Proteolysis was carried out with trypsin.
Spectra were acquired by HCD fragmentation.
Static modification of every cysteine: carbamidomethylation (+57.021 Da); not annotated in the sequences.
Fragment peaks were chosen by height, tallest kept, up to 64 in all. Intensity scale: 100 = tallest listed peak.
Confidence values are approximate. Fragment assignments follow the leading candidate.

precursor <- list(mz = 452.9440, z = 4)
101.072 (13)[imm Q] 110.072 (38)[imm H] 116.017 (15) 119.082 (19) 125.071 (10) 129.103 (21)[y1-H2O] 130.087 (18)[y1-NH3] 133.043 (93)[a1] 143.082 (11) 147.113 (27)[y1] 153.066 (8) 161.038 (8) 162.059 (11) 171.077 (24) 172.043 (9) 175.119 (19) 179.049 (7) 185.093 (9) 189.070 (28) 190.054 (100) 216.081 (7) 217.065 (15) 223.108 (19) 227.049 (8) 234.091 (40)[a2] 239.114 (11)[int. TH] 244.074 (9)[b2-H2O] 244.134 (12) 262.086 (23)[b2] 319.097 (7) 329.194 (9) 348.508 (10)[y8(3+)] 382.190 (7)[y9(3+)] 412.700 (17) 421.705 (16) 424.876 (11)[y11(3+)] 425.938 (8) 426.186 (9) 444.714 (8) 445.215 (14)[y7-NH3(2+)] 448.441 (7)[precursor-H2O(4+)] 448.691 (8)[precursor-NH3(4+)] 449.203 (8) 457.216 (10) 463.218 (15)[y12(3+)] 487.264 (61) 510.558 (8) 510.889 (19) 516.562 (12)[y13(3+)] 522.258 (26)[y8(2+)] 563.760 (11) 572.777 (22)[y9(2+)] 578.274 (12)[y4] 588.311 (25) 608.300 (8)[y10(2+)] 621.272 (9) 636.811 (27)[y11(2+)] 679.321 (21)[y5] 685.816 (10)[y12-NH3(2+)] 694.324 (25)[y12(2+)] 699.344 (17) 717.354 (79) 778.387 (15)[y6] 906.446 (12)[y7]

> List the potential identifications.
CTCN(deam)GATHQVTCRDK
Confidence: 99%